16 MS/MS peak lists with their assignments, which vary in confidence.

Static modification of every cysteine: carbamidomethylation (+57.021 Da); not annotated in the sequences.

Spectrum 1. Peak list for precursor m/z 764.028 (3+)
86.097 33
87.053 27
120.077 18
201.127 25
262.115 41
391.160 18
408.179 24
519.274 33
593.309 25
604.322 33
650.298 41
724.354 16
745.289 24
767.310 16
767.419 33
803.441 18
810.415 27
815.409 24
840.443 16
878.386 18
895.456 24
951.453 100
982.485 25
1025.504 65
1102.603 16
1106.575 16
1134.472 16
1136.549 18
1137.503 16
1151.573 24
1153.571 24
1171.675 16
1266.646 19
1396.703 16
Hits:
1. NFEVNYQELQEEYACLLK (prob. 90%)
Intensity explained: 29%
Cleavages seen: 6 of 17
Measured neutral mass: 2289.062 Da
Peak annotations:
y6: 767.419
y8: 1025.504
y9: 1153.571
y10: 1266.646
b2: 262.115
b3: 391.160
b9: 1137.503
y9-NH3: 1136.549
imm. L/I: 86.097

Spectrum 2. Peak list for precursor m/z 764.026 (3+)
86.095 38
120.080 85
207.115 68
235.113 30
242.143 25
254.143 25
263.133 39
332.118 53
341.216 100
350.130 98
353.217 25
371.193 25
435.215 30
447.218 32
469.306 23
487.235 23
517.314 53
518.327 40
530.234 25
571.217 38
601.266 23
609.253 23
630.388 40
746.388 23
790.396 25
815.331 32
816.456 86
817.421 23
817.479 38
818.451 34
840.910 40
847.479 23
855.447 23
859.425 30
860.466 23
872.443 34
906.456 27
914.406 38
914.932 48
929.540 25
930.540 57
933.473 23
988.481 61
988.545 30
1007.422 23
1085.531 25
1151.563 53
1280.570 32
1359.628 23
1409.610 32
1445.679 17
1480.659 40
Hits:
1. FSDLFSLAEEYEDSSTKPPK (prob. 90%)
Intensity explained: 39%
Cleavages seen: 10 of 19
Measured neutral mass: 2289.056 Da
Peak annotations:
y3: 341.216
y4: 469.306
y8: 859.425
y9: 988.481
y10: 1151.563
y11: 1280.570
y12: 1409.610
y13: 1480.659
y15^2+: 840.910
b3: 350.130
b3-H2O: 332.118
a2: 207.115
imm. L/I: 86.095
imm. F: 120.080

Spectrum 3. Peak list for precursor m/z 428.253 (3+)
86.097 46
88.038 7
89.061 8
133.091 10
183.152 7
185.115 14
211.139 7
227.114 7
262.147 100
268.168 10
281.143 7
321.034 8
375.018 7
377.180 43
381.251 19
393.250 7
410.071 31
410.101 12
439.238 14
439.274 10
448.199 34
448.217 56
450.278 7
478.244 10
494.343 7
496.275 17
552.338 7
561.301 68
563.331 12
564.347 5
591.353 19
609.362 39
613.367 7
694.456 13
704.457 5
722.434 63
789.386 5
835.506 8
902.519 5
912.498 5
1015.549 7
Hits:
1. LGPLLDILADSR (prob. 90%)
Intensity explained: 54%
Cleavages seen: 8 of 11
Measured neutral mass: 1281.737 Da
Peak annotations:
y2: 262.147
y3: 377.180
y4: 448.217
y5: 561.301
b3: 268.168
b4: 381.251
b5: 494.343
b6: 609.362
b6-H2O: 591.353
int. PLLDI: 552.338
imm. L/I: 86.097

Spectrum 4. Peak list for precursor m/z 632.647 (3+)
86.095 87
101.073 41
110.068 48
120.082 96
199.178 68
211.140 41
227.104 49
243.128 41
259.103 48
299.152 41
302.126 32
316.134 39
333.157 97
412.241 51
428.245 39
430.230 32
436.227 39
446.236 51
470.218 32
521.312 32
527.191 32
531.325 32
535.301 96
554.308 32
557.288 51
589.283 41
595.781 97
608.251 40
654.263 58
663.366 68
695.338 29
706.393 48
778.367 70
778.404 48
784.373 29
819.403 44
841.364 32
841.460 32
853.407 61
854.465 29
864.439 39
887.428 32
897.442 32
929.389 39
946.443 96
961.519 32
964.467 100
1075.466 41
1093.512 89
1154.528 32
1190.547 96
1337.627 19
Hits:
1. IINAFFPEGEDQVNFR (prob. 99%)
Intensity explained: 52%
Cleavages seen: 9 of 15
Measured neutral mass: 1894.919 Da
Peak annotations:
y3: 436.227
y4: 535.301
y5: 663.366
y6: 778.404
y8: 964.467
y9: 1093.512
y10: 1190.547
y10^2+: 595.781
y11: 1337.627
y13^2+: 778.367
b6: 706.393
y8-H2O: 946.443
y9-H2O: 1075.466
a2: 199.178
int. PE: 227.104
int. NAF: 333.157
imm. L/I: 86.095
imm. Q: 101.073
imm. F: 120.082

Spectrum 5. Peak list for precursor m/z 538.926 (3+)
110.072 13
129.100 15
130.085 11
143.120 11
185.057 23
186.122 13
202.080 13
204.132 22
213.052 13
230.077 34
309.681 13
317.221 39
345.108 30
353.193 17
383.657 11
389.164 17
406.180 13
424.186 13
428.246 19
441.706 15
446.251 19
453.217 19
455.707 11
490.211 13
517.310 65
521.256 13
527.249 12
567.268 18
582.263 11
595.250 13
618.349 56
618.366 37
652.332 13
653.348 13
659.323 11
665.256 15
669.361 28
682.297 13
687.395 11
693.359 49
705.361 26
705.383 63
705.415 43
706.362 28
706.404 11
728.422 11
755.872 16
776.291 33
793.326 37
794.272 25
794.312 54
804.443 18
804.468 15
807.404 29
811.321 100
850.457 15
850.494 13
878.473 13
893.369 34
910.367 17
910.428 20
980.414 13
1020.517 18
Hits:
1. DNDIHSEVSTAELGK (prob. 99%)
Intensity explained: 46%
Cleavages seen: 8 of 14
Measured neutral mass: 1613.756 Da
Peak annotations:
y2: 204.132
y3: 317.221
y6: 618.349
y6^2+: 309.681
y7: 705.383
y7^2+: 353.193
y8: 804.443
y10: 1020.517
y13^2+: 693.359
b2: 230.077
b3: 345.108
b5: 595.250
b7: 811.321
b8^2+: 455.707
y1-NH3: 130.085
y4-H2O: 428.246
b2-NH3: 213.052
b6-NH3: 665.256
b7-H2O: 793.326
b8-NH3: 893.369
b9-NH3: 980.414
b9-H2O^2+: 490.211
a2: 202.080
imm. H: 110.072

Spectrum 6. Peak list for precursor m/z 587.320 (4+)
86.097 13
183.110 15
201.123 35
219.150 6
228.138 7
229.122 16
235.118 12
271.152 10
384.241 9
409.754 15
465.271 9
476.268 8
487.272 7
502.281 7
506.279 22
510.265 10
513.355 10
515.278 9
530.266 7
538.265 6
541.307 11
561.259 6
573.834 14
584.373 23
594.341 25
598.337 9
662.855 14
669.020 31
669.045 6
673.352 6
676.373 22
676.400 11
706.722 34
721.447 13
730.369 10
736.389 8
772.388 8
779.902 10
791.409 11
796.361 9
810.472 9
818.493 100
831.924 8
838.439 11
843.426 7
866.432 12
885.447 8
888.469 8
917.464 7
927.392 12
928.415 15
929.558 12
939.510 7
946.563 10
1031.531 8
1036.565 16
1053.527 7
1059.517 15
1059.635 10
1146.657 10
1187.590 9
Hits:
1. EVINRPFTNESLQPHALGPVK (prob. 90%)
Intensity explained: 51%
Cleavages seen: 9 of 20
Measured neutral mass: 2345.251 Da
Peak annotations:
y6: 584.373
y7: 721.447
y8: 818.493
y8^2+: 409.754
y9: 946.563
y10: 1059.635
y11: 1146.657
y11^2+: 573.834
y18^3+: 669.020
y19^3+: 706.722
b2: 229.122
b16^2+: 917.464
y9-NH3^2+: 465.271
b5-H2O: 594.341
b8-H2O: 939.510
b9-H2O: 1053.527
a2: 201.123
int. PH: 235.118
int. NR: 271.152
int. RPFT: 502.281
int. NRPF: 515.278
imm. L/I: 86.097

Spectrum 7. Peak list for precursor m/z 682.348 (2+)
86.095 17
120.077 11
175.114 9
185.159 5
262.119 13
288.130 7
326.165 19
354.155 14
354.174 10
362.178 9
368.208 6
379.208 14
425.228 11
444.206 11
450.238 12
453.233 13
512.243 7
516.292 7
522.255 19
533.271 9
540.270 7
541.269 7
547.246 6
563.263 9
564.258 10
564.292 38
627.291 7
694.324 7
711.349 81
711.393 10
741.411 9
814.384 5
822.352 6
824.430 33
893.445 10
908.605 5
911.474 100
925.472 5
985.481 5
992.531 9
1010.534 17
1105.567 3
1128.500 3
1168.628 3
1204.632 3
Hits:
1. (pyro)-QEIVSLFNAFGR (prob. 99%)
Intensity explained: 70%
Cleavages seen: 7 of 11
Measured neutral mass: 1362.681 Da
Peak annotations:
y3: 379.208
y4: 450.238
y5: 564.292
y6: 711.349
y7: 824.430
y8: 911.474
y9: 1010.534
b4: 453.233
b5: 540.270
b9: 985.481
y3-NH3: 362.178
y6-NH3: 694.324
y8-H2O: 893.445
y9-H2O: 992.531
b5-H2O: 522.255
a3: 326.165
int. FN: 262.119
imm. L/I: 86.095
imm. F: 120.077

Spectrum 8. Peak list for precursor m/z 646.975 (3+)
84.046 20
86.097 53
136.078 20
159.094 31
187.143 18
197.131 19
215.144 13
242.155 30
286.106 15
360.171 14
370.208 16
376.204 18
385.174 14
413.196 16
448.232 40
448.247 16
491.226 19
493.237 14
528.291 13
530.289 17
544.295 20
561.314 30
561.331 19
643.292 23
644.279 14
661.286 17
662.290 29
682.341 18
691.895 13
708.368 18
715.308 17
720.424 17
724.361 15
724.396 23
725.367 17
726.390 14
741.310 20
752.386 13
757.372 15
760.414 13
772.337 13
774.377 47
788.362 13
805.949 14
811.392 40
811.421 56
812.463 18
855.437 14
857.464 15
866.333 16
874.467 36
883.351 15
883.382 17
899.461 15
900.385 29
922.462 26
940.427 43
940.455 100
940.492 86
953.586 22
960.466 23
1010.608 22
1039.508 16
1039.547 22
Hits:
1. LQQDDNWVESYLSWR (prob. 99%)
Intensity explained: 32%
Cleavages seen: 7 of 14
Measured neutral mass: 1937.903 Da
Peak annotations:
y3: 448.232
y4: 561.314
y6: 811.421
y7: 940.455
y8: 1039.508
b2: 242.155
b3: 370.208
b7: 900.385
y4-NH3: 544.295
b7-NH3: 883.351
imm. E-H2O: 84.046
imm. L/I: 86.097
imm. Y: 136.078
imm. W: 159.094

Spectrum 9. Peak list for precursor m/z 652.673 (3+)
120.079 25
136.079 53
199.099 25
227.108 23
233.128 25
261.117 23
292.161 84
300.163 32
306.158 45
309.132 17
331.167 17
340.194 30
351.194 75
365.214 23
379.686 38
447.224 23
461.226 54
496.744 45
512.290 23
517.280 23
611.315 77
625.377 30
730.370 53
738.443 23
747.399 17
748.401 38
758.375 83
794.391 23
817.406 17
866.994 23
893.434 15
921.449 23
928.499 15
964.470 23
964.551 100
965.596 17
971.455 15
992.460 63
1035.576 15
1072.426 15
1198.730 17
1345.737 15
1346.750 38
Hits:
1. QDPGLGLQLIYYSFDVK (prob. 60%)
2. anything else (prob. 40%)
Measured neutral mass: 1954.997 Da
Peak annotations:
y6: 758.375
y6^2+: 379.686
y7: 921.449
y7^2+: 461.226
b10: 1035.576
imm. F: 120.079

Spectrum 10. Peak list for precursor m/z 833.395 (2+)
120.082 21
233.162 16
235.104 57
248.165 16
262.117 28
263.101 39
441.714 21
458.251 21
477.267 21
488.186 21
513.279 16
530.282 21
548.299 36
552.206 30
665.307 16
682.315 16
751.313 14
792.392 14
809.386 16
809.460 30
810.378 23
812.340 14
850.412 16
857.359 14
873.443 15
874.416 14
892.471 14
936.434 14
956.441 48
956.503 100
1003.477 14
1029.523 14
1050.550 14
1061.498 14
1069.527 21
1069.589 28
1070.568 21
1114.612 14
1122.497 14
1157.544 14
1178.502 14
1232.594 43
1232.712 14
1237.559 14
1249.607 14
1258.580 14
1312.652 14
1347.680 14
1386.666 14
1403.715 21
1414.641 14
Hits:
1. DFGNYLFNFASAATK (prob. 90%)
Intensity explained: 34%
Cleavages seen: 6 of 14
Measured neutral mass: 1664.775 Da
Peak annotations:
y2: 248.165
y5: 477.267
y6: 548.299
y9: 956.503
y10: 1069.589
y13: 1403.715
b2: 263.101
y8-NH3: 792.392
y13-NH3: 1386.666
b11-H2O: 1258.580
a2: 235.104
imm. F: 120.082

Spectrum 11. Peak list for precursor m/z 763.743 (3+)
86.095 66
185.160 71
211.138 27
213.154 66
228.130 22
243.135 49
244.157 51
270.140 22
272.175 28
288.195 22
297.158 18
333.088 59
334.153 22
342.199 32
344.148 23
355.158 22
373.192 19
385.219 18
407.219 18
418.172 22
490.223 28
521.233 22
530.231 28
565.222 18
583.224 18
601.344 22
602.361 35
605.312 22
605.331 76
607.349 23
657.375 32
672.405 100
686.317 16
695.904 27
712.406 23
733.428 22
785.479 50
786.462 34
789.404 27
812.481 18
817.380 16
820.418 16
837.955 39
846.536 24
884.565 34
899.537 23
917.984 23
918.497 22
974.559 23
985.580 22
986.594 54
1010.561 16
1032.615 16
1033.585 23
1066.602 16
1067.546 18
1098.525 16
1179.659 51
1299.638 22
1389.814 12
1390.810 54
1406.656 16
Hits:
1. VLELCGDLPIFWLKPTYPK (prob. 90%)
Intensity explained: 17%
Cleavages seen: 7 of 18
Measured neutral mass: 2288.207 Da
Peak annotations:
y5: 605.331
y6: 733.428
y9: 1179.659
y11: 1389.814
y14^2+: 837.955
y15^2+: 917.984
b3: 342.199
imm. L/I: 86.095

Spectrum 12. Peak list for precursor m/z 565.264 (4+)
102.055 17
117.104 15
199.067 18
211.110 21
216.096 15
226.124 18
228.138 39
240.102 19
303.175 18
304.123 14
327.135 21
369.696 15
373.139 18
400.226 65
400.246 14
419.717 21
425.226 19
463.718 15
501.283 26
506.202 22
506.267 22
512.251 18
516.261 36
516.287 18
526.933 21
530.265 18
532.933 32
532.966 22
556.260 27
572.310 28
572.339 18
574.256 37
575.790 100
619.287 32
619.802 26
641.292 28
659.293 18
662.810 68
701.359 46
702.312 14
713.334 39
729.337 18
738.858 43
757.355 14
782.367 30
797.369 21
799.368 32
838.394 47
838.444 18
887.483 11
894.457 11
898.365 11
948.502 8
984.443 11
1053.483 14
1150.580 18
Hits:
1. VQQSSESSTSSPSQHEATPGAR (prob. 99%)
Intensity explained: 42%
Cleavages seen: 12 of 21
Measured neutral mass: 2257.027 Da
Peak annotations:
y3: 303.175
y4: 400.226
y5: 501.283
y6: 572.310
y7: 701.359
y8^2+: 419.717
y11: 1150.580
y11^2+: 575.790
y13^2+: 662.810
y14^2+: 713.334
b2: 228.138
b5: 530.265
b6: 659.293
b2-NH3: 211.110
b5-H2O: 512.251
b6-H2O: 641.292
imm. E: 102.055

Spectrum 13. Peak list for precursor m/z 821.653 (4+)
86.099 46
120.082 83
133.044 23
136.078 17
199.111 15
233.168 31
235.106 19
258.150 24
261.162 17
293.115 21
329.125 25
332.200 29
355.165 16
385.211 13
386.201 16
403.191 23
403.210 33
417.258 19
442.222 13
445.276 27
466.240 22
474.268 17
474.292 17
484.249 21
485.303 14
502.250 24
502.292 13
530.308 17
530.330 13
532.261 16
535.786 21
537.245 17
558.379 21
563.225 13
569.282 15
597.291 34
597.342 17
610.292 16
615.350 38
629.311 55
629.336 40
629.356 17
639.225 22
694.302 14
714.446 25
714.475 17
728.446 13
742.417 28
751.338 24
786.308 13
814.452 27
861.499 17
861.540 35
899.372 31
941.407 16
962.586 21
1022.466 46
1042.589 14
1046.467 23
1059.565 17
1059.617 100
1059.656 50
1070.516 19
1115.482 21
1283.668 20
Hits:
1. SQIHMPGVGDFAVSDISFLPDPCALPEQQK (prob. 60%)
2. anything else (prob. 40%)
Measured neutral mass: 3282.583 Da
Peak annotations:
y5: 629.336
y6: 742.417
y9: 1070.516
b4: 466.240
b5: 597.291
b10: 1022.466
y3-NH3: 386.201
int. PEQ: 355.165
imm. L/I: 86.099
imm. F: 120.082
imm. C(cam): 133.044

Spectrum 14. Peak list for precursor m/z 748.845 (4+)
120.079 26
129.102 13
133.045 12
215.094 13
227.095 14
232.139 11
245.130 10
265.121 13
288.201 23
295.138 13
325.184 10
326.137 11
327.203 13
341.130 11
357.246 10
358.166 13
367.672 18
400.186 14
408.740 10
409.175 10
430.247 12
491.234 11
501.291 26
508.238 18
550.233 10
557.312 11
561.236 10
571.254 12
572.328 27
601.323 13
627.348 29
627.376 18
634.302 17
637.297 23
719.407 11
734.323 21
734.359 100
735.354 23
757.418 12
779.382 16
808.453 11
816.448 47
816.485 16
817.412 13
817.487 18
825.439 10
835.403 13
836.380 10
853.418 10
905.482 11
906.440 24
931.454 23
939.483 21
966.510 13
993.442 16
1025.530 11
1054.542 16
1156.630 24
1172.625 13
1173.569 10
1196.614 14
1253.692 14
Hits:
1. LEKPNEGYLEFFVDCSASATPEFEGR (prob. 90%)
Intensity explained: 27%
Cleavages seen: 7 of 25
Measured neutral mass: 2991.351 Da
Peak annotations:
y2: 232.139
y5: 637.297
y6: 734.359
y6^2+: 367.672
y7: 835.403
y8: 906.440
b8: 931.454
b10: 1173.569
y4-NH3: 491.234
int. PNEGY: 561.236
imm. F: 120.079
imm. C(cam): 133.045

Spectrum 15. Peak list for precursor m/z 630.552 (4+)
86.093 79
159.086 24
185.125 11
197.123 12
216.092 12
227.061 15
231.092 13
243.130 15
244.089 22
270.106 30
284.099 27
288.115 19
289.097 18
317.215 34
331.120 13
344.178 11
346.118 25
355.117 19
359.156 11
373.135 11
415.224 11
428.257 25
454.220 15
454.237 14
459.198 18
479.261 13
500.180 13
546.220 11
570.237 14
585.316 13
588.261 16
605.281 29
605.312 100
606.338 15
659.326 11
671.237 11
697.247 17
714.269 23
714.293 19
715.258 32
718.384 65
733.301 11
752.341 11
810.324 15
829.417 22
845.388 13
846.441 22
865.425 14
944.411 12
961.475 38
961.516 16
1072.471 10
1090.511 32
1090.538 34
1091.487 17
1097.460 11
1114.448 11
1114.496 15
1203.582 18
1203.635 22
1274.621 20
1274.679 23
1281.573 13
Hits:
1. WNTDNTLGTEIAIEDQICQGLK (prob. 90%)
Intensity explained: 55%
Cleavages seen: 9 of 21
Measured neutral mass: 2518.179 Da
Peak annotations:
y3: 317.215
y5: 605.312
y6: 718.384
y7: 846.441
y8: 961.475
y9: 1090.511
y10: 1203.582
y11: 1274.621
b7: 845.388
y4-NH3: 428.257
y7-NH3: 829.417
b2-NH3: 284.099
b4-NH3: 500.180
b6-H2O: 714.293
b6-NH3: 715.258
b10-H2O: 1114.496
int. IA: 185.125
int. EI: 243.130
int. DQ: 244.089
int. GTE-H2O: 270.106
int. GTE: 288.115
int. NTD: 331.120
int. TEI: 344.178
int. EDQ: 373.135
int. ICQG: 459.198
imm. L/I: 86.093

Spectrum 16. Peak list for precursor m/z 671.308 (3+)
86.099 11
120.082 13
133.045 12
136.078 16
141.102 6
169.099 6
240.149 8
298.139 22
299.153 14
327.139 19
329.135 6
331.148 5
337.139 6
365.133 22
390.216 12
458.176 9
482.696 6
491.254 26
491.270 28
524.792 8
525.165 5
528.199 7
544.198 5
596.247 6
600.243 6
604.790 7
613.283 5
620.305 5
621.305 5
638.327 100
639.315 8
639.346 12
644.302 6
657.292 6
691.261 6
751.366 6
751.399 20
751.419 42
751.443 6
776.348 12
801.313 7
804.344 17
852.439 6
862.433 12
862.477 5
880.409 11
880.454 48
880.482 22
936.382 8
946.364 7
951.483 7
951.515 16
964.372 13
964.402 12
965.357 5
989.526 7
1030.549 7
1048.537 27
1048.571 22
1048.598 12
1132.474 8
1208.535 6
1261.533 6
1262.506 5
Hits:
1. YYLCGFCPAELFTNTR (prob. 99%)
Intensity explained: 56%
Cleavages seen: 10 of 15
Measured neutral mass: 2010.902 Da
Peak annotations:
y3: 390.216
y4: 491.254
y5: 638.327
y6: 751.419
y7: 880.454
y8: 951.483
y9: 1048.537
y10^2+: 604.790
b2: 327.139
b4: 600.243
b6: 804.344
b7: 964.372
b9: 1132.474
y5-H2O: 620.305
y5-NH3: 621.305
y7-H2O: 862.433
y9-H2O: 1030.549
b7-H2O: 946.364
a6: 776.348
a7: 936.382
int. PA-CO: 141.102
int. PA: 169.099
int. PAE: 298.139
imm. L/I: 86.099
imm. F: 120.082
imm. Y: 136.078

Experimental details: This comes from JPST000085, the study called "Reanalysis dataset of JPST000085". The sample derives from Homo sapiens. Digestion of the proteins employed trypsin. The measurements were made on TripleTOF 5600.